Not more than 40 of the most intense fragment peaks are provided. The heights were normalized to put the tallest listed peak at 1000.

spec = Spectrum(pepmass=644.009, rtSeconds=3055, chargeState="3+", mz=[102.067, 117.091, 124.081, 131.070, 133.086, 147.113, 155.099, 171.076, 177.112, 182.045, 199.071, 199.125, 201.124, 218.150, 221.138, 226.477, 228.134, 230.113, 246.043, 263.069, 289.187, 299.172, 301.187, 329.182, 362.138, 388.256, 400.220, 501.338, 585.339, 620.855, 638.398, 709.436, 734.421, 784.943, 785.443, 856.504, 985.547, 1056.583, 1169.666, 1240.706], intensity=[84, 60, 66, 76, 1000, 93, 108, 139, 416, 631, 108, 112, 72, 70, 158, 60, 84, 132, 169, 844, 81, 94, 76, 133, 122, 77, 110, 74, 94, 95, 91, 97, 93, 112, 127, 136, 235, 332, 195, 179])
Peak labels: 263.07 is b2, 1056.58 is y10, 985.55 is y9, 1169.67 is y11, 1240.71 is y12, 856.50 is y8, 329.18 is VTGA internal, 230.11 is TGA internal, 785.44 is y16²⁺ iso1, 362.14 is b3, 784.94 is y16²⁺, 199.07 is b2-CH4SO, 709.44 is y7, 620.86 is y12²⁺, 585.34 is y11²⁺, 299.17 is GAVA internal, 734.42 is y15²⁺, 147.11 is y1, 638.40 is y6, 228.13 is GAV internal, 289.19 is y3, 388.26 is y4, 501.34 is y5, 201.12 is y2-NH3, 218.15 is y2
Best candidate: DM[Oxidation]VTGAVALAEFAHIVAAK
Assignment confidence: 99%
Next best: -
Monoisotopic mass: 1929.0030 Da | Matched intensity: 54% | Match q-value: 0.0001 | Neutral mass: 1929.005 Da | Order not fixed by the main ion series: D1-M2, G5-V7

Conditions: Proteolytic enzyme: trypsin. Spectra from Orbitrap Exploris 480, fragmentation method HCD.